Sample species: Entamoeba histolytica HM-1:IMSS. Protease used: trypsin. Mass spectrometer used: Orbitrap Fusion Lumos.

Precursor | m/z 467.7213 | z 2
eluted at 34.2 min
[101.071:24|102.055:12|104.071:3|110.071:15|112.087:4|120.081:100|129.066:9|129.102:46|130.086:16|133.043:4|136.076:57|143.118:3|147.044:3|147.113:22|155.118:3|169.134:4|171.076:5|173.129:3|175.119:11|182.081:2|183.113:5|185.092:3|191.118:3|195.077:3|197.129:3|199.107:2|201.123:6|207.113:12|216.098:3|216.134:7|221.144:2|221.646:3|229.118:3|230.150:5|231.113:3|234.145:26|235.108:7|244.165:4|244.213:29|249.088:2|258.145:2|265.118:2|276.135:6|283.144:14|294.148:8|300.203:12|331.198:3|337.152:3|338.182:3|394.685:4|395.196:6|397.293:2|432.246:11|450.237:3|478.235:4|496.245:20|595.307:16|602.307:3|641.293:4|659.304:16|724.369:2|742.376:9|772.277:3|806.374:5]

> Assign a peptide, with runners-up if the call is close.
GAFYTTM[Oxidation]K [near certain]

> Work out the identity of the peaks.
120.081: immonium F | 136.076: immonium Y | 129.102: y1-H2O | 101.071: a2 | 147.113: y1 | 496.245: y4 | 595.307: y5-CH4SO | 130.086: y1-NH3 | 659.304: y5 | 432.246: y4-CH4SO | 129.066: b2 | 742.376: y6-CH4SO | 294.148: y2 | 395.196: y3 | 276.135: b3 | 230.150: y2-CH4SO | 806.374: y6 | 641.293: b6 | 394.685: y6-H2O^2 | 478.235: y4-H2O | 331.198: y3-CH4SO | 249.088: internal TM[Oxidation] | 265.118: internal YT